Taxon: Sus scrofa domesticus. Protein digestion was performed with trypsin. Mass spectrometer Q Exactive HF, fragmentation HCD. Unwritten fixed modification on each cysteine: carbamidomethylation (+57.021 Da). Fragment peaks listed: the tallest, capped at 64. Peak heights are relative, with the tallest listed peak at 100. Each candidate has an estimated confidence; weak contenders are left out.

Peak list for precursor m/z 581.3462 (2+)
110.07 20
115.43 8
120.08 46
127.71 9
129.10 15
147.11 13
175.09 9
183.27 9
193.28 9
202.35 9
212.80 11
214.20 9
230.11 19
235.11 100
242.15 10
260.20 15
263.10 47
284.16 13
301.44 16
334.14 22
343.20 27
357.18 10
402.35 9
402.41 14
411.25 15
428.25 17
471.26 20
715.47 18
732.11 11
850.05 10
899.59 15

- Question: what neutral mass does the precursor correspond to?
  1160.678 Da; that is (m/z − 1.00728) times 2.

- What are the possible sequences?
  DFALTQIILK - 99%

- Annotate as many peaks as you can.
  immonium F = 120.08; y1-H2O = 129.10; y1 = 147.11; TQ internal = 230.11; a2 = 235.11; QI internal = 242.15; y2 = 260.20; b2 = 263.10; b3 = 334.14; LTQ internal = 343.20; y6 = 715.47; y8 = 899.59

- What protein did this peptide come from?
  Kynurenine formamidase (AFMID, A0A480L247), residues 303 to 312.

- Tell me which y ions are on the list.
  y1, y2, y6 and y8.

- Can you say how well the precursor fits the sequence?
  The expected m/z is 581.3475, making the error -2.3 ppm.

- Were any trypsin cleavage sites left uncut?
  None were missed.